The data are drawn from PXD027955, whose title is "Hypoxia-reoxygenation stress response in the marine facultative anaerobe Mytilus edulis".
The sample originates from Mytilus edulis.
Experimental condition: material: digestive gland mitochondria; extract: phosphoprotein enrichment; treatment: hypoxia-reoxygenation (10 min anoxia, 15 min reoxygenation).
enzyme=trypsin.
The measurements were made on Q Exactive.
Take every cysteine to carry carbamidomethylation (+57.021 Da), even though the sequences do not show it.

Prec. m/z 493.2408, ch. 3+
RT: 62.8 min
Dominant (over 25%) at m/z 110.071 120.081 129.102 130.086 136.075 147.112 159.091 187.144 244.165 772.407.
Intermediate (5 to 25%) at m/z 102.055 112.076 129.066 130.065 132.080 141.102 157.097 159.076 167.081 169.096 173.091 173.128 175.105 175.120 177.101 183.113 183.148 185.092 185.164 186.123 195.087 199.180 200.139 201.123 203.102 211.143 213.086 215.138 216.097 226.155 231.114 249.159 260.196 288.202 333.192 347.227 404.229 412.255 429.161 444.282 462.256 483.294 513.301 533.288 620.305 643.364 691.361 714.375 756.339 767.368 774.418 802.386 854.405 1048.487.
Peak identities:
mz,ion
147.112,y1
333.192,y2
404.229,y3
620.305,y5
767.368,y6
854.405,y7
1048.487,y9
203.102,b2
129.102,y1-H2O
130.086,y1-NH3
185.092,b2-H2O
175.105,a2
102.055,immonium E
110.071,immonium H
120.081,immonium F
159.091,immonium W
Putative IDs:
  TTNIGHSFSEAWK (confidence 99%)
Modifications: none; Molecular formula: C66H96N18O21; Calculated monoisotopic mass: 1476.6997 Da; Precursor mass error: +0.6 ppm; Intensity explained: 43%; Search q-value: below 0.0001; Source protein: MFSD5 (MEDL_19475, A0A8S3RF03); Protein's organism: Mytilus edulis; Measured neutral mass: 1476.701 Da